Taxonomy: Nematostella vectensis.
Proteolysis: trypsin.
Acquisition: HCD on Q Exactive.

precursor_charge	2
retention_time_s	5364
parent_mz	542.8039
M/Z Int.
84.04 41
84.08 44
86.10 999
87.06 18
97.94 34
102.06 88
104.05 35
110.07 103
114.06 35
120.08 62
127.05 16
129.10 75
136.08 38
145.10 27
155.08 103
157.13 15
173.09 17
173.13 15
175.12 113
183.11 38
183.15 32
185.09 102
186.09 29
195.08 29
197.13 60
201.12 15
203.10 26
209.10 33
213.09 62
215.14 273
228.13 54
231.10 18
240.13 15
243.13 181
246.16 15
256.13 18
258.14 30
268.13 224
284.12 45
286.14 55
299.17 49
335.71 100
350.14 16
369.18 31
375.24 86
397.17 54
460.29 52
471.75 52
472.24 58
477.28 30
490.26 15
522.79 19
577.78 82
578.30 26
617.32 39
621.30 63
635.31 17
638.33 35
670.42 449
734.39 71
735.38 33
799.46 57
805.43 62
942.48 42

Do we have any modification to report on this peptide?
Yes, namely acetylation on the N-terminus.

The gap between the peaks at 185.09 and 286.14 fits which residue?
Delta = 101.05; match: threonine (T) (residue mass 101.05).

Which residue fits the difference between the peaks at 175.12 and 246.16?
The peaks are 71.04 apart, matching alanine (A) with residue mass 71.04.

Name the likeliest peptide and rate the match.
1. (+42.01)-AATEPLTLAR: secure, 99%

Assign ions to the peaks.
84.04 Imm-E-H2O, 86.10 Imm-L/I, 102.06 Imm-E, 114.06 b1, 145.10 AT-CO internal, 155.08 AT-H2O internal, 173.09 AT internal, 175.12 y1, 185.09 b2, 197.13 LT-H2O internal, 203.10 TE-CO internal, 213.09 TE-H2O internal, 215.14 LT internal, 231.10 TE internal, 246.16 y2, 258.14 a3, 268.13 b3-H2O, 286.14 b3, 335.71 y6(2+), 397.17 b4-H2O, 460.29 y4, 477.28 y9-H2O(2+), 670.42 y6, 799.46 y7